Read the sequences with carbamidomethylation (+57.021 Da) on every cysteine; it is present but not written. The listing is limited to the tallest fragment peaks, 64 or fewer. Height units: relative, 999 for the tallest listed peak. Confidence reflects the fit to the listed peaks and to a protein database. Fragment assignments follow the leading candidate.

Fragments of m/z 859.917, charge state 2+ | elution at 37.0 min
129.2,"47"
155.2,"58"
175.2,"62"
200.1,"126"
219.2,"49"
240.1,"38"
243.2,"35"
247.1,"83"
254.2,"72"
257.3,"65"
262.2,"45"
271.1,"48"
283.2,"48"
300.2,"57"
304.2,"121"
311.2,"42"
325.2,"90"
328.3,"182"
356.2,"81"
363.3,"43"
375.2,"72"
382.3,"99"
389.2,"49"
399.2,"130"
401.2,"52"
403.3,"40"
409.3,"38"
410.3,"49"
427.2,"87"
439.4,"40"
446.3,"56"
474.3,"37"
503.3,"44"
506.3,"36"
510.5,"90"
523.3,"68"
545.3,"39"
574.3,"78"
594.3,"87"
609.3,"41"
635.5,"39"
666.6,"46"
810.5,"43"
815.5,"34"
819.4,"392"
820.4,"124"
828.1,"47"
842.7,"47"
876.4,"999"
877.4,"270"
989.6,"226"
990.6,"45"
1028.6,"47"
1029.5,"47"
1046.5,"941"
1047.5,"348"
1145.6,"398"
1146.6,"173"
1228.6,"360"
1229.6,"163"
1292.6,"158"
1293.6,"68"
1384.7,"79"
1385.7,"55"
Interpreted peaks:
175.2	y1 +R
262.2	y2 +S
363.3	y3 +T
523.3	y4 +C
594.3	y5 +A
819.4	y8 +PGA
876.4	y9 +G
989.6	y10 +I
1046.5	y11 +G
1145.6	y12 +V
1292.6	y13 +M[Oxidation]
129.2	b2 +AG
200.1	b3 +A
271.1	b4 +A
328.3	b5 +G
427.2	b6 +V
574.3	b7 +M[Oxidation]
506.3	y4-NH3
1028.6	y11-H2O
1029.5	y11-NH3
254.2	b4-NH3
311.2	b5-NH3
409.3	b6-H2O
243.2	a4
300.2	a5
399.2	a6
820.4	y8+i
877.4	y9+i
990.6	y10+i
1047.5	y11+i
1146.6	y12+i
1293.6	y13+i
ID: AGAAGVM[Oxidation]VGIGPGAACTSR (confidence 0.99)
Formula: C69H119N23O24S2
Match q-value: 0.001
Stretches of unproven order: A1-G2, P12-A14

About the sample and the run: The peptides result from digestion with trypsin. Instrument: Orbitrap Fusion; fragmentation: HCD. MS2 resolution: low (0.5 m/z tolerance).